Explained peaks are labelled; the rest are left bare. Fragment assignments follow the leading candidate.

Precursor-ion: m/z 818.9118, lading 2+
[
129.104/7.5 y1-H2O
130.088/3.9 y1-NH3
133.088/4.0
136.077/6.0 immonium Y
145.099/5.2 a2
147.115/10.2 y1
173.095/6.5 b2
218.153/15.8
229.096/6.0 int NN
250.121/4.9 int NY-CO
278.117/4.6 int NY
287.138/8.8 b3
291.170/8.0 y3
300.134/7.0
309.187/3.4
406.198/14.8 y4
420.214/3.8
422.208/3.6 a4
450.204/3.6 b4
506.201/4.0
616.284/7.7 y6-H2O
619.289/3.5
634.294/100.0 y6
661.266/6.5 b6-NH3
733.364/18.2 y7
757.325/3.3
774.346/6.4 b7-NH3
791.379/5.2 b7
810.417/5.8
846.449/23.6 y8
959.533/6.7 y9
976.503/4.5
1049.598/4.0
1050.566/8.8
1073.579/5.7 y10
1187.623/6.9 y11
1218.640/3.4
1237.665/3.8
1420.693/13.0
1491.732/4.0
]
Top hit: TANYNNILVPMDGSK
P(correct): 0.99
Mods: none
Elemental formula: C70H113N19O24S
Monoisotopic mass: 1635.7927 Da
Precursor mass error: +10.0 ppm
Intensity explained: 75%
Bonds covered: 11 of 14
Protein match: Universal stress protein (KII88_08655, A0AB35G1F1)
Species: Leuconostoc gelidum
Order taken from the database: T1-A2, P10-M11, G13-S14

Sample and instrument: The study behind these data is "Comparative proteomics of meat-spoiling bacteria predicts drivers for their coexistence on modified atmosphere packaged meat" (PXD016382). The sample: material: bacterial cells; medium: meat simulation medium; time: exponential growth phase. Proteins were subjected to digestion with trypsin. Instrument: Q Exactive HF-X (fragmentation by HCD).